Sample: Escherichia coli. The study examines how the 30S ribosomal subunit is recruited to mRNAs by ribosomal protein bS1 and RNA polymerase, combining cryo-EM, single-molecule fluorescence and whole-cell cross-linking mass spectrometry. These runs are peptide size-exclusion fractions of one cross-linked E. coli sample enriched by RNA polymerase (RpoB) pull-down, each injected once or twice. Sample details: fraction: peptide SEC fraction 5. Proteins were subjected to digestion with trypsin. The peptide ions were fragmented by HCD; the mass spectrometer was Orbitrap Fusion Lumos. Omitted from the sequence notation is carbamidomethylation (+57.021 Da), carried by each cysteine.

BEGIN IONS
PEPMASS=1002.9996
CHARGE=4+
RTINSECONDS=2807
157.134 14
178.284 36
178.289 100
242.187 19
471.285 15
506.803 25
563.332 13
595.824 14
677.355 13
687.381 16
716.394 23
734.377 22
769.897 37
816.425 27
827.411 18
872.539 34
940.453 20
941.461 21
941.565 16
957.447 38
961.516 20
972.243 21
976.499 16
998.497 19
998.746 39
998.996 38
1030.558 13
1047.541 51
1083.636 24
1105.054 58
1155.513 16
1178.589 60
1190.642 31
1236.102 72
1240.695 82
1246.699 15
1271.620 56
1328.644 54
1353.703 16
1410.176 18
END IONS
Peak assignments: no assignments
Possible identities: no confident match